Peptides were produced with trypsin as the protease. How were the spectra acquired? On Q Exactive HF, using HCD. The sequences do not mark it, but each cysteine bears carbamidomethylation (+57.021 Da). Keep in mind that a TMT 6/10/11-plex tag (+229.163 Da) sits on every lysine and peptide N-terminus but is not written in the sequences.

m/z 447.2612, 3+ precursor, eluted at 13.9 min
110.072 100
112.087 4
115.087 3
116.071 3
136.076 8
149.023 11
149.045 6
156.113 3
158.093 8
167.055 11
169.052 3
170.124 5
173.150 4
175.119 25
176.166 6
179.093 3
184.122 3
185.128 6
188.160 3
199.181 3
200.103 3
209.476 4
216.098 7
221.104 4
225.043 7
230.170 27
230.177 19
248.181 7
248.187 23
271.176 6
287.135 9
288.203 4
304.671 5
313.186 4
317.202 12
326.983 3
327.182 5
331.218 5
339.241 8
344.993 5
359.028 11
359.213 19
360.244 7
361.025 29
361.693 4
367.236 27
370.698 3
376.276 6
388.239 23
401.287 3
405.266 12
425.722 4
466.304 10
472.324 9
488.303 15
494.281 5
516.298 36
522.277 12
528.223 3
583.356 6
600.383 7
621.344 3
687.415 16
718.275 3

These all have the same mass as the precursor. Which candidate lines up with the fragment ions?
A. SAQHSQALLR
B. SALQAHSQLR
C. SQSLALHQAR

A
Series b and y, matched ions: 11 for A, 4 for B and 2 for C.

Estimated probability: 99%
Interpreted peaks: 110.072 [imm H], 112.087 [imm R-NH3], 158.093 [y1-NH3], 175.119 [y1], 185.128 [int AL], 200.103 [int AQ], 216.098 [int SQ], 230.170 [intact tag], 271.176 [y2-NH3], 287.135 [int SQA], 288.203 [y2], 313.186 [int QAL], 317.202 [b1], 327.182 [b4²⁺], 360.244 [a2], 361.693 [b5-H2O²⁺], 370.698 [b5²⁺], 388.239 [b2], 401.287 [y3], 425.722 [b6-H2O²⁺], 472.324 [y4], 488.303 [a3], 516.298 [b3], 583.356 [y5-NH3], 600.383 [y5], 687.415 [y6]